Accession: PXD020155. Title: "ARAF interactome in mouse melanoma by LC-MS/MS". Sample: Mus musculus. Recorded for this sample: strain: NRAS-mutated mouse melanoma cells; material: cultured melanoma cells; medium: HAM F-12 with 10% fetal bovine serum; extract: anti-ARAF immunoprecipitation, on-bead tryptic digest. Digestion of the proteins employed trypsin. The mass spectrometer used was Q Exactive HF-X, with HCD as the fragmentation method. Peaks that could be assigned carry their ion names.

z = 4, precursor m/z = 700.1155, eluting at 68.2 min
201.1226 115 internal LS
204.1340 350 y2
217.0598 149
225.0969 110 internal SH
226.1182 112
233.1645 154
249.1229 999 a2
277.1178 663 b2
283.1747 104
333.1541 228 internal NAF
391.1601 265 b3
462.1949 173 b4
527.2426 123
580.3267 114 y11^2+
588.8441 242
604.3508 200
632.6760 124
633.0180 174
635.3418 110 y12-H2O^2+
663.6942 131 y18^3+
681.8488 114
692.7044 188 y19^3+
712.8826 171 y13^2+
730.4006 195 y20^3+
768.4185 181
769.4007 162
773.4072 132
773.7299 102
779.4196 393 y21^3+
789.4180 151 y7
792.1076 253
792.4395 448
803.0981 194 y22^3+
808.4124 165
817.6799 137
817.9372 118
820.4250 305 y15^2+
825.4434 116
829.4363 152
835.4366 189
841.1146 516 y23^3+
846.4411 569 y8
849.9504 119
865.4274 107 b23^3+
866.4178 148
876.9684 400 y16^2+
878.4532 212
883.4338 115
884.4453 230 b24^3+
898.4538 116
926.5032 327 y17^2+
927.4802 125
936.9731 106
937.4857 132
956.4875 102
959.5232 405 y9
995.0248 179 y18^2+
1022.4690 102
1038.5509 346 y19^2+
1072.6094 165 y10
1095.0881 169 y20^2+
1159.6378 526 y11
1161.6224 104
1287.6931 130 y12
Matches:
1) FENAFLSHVISQHQSLLGNIRSDGK (confidence 99%)
Explained intensity: 64%; From protein: ATP synthase F(1) complex subunit alpha, mitochondrial (Atp5f1a, Q03265); Organism: Mus musculus; Neutral mass: 2796.433 Da